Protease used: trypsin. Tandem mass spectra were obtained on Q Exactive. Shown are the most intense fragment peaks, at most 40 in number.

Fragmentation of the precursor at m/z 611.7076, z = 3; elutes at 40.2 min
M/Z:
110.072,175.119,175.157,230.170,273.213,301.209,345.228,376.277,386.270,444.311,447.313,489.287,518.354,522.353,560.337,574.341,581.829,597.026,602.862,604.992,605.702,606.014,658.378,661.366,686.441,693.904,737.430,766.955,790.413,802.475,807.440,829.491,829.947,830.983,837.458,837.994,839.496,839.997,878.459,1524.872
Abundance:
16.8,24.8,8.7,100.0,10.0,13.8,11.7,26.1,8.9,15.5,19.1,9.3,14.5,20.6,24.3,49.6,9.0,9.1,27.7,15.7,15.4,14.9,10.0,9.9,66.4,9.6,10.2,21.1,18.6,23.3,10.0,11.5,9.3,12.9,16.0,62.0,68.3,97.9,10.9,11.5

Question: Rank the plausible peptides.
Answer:
#1 [+229.1629]-ASTATEK[+229.1629]PAAAK[+229.1629], probability 99%

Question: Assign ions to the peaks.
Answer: {"whole tag": 230.17, "y(5)": 686.44, "b(7) 2+": 574.34, "y(1)": 376.28, "y(11) 2+": 766.96, "y(6) 2+": 522.35, "y(2)": 447.31, "b(6)": 790.41, "precursor-H2O 3+": 605.70, "y(3)": 518.35, "b(1)": 301.21, "a(1)": 273.21, "b(9) 2+": 658.38, "b(5)": 661.37, "b(10) 2+": 693.90, "b(3)": 489.29}